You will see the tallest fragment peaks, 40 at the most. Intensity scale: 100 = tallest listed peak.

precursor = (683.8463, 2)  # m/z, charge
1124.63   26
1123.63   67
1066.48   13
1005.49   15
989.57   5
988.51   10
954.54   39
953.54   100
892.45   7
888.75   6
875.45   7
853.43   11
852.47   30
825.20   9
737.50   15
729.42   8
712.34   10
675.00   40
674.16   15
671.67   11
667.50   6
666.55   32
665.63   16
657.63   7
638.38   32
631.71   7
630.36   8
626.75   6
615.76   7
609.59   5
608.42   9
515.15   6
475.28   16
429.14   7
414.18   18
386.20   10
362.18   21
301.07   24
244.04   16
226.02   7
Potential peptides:
* NEGLTDVYLSQK (0.99)
Mods: none | Formula: C59H95N15O22 | Explained intensity: 80% | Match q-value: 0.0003
Matched peaks:
* 226.02 = b2-H2O
* 244.04 = b2
* 301.07 = b3
* 362.18 = y3
* 386.20 = a4
* 414.18 = b4
* 475.28 = y4
* 515.15 = b5
* 626.75 = y11(2+)
* 630.36 = b6
* 638.38 = y5
* 675.00 = precursor-H2O(2+)
* 712.34 = b7-NH3
* 729.42 = b7
* 737.50 = y6
* 852.47 = y7
* 853.43 = y7 M+1
* 875.45 = b8-NH3
* 892.45 = b8
* 953.54 = y8
* 954.54 = y8 M+1
* 988.51 = b9-NH3
* 989.57 = b9-NH3 M+1
* 1005.49 = b9
* 1066.48 = y9
* 1123.63 = y10
* 1124.63 = y10 M+1

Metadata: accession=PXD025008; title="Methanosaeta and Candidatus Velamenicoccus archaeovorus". Conditions of this sample: run type: fraction series; organism: Methanosaeta and Candidatus Velamenicoccus archaeovorus (enrichment culture); material: cells; medium: methanogenic medium with limonene as carbon source; fraction: gel slice 10. The enzyme used for digestion was trypsin. MS2 spectra: CID, acquired on LTQ Orbitrap Velos. Fragment m/z values are accurate only to about 0.5.